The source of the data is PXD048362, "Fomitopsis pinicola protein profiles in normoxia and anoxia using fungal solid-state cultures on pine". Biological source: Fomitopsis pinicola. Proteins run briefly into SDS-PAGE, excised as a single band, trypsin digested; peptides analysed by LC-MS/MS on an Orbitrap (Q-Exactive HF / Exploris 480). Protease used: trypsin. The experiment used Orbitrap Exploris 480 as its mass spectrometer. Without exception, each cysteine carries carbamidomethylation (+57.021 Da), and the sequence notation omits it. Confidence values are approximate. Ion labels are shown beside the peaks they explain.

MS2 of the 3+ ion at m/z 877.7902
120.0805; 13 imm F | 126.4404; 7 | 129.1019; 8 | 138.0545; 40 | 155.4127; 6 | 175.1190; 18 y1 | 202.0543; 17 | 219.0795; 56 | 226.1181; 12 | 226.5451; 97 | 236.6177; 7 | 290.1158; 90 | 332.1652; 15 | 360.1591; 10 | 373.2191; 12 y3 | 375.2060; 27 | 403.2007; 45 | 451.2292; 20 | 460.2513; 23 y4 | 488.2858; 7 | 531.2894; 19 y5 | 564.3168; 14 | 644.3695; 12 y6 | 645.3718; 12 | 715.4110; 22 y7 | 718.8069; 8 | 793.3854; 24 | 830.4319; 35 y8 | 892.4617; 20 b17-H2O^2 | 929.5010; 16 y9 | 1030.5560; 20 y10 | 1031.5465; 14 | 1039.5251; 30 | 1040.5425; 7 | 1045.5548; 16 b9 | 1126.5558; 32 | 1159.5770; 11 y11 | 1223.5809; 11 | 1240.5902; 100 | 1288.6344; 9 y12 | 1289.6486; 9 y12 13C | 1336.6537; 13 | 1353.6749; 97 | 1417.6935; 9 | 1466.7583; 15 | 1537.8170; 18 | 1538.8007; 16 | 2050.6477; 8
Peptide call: LKVDFVDVEVAGAEETVDALASPTR
Probability correct: 0.99
Chemical formula: C115H187N29O41
Error: +1.8 ppm
Backbone bonds with an ion: 12 of 24
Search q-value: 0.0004
Probable co-eluting peptide: AM[+15.9949]AILNSFVNDIFER/2 at m/z 878.44, with 219.0795 (b2), 290.1158 (b3), 403.2007 (b4), 451.2292 (y3), 564.3168 (y4), 793.3854 (y6), 1039.5251 (y8), 1126.5558 (y9), 1240.5902 (y10), 1353.6749 (y11), 1466.7583 (y12)